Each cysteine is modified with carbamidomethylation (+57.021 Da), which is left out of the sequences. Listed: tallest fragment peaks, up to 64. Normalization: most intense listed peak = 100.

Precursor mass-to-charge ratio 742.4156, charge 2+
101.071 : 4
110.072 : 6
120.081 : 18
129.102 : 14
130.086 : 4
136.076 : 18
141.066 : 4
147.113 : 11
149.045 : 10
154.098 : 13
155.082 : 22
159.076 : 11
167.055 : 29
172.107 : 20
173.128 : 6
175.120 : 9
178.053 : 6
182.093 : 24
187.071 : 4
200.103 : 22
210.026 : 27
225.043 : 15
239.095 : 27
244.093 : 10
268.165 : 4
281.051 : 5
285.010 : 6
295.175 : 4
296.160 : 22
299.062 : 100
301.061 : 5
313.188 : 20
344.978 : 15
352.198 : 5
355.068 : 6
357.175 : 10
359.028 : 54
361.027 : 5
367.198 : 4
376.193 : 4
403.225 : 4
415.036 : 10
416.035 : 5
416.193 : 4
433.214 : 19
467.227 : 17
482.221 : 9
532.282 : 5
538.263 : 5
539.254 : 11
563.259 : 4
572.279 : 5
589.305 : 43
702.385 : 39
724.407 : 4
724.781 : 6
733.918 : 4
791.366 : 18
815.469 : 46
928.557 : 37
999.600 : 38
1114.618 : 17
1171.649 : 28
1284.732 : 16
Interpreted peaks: 175.120 (y1), 376.193 (y4), 433.214 (y5), 532.282 (y6), 589.305 (y7), 702.385 (y8), 815.469 (y9), 928.557 (y10), 999.600 (y11), 1114.618 (y12), 1171.649 (y13), 1284.732 (y14), 200.103 (b2), 313.188 (b3), 416.193 (y5-NH3), 572.279 (y7-NH3), 182.093 (b2-H2O), 295.175 (b3-H2O), 296.160 (b3-NH3), 352.198 (b4-H2O), 467.227 (b5-H2O), 538.263 (b6-H2O), 539.254 (b6-NH3), 101.071 (a1), 172.107 (a2), 159.076 (int(N[+0.9840]A-CO)), 187.071 (int(N[+0.9840]A)), 244.093 (int(GN[+0.9840]A)), 357.175 (int(ALGN[+0.9840]))
Match: QALGN[+0.9840]ALLLGVGGSGR, 99%
Elemental formula: C63H110N20O21
Precursor mass error: +0.8 ppm
Bonds covered: 12 of 15
Source protein: Dynein axonemal heavy chain 1 (DNAH1, Q9P2D7)
Location: 2577-2592
Species: Homo sapiens
Measured neutral mass: 1482.817 Da
Order not fixed by the main ion series: Q1-A2, G13-G15

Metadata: Sample from Homo sapiens. Cleaved with trypsin. Acquired with HCD fragmentation.